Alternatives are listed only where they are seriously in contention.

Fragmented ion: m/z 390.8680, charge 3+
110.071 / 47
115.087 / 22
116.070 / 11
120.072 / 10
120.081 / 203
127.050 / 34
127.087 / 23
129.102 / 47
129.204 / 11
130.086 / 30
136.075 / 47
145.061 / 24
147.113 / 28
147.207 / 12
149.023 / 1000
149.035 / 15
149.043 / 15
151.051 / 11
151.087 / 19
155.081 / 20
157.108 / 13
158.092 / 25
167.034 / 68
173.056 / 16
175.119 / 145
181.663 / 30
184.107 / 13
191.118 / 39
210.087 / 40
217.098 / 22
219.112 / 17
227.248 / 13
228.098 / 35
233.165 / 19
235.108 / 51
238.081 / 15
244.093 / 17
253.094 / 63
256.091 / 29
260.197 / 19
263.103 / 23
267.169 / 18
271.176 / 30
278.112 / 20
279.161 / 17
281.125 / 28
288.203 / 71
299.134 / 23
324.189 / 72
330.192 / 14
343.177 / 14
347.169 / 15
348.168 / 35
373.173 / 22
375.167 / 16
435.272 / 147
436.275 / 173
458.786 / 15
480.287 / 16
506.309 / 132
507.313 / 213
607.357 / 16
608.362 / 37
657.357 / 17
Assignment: HDLGNPGGYLK (prob. 0.90)
Precursor mass error: -0.6 ppm; Share of listed intensity explained: 10%; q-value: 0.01; From protein: UTP--glucose-1-phosphate uridylyltransferase (galU, O05576); Location: 267-277; Species: Mycobacterium tuberculosis
Ion assignments: 110.071 = immonium H | 127.050 = b2(2+) | 129.102 = y1-18 | 130.086 = y1-17 | 136.075 = immonium Y | 147.113 = y1 | 253.094 = b2 | 260.197 = y2 | 348.168 = b3-18 | 480.287 = y4

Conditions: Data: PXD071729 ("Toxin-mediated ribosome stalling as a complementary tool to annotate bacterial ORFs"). Sample organism: Mycobacterium tuberculosis H37Rv. The protease used was trypsin. Spectrometer: Orbitrap Eclipse.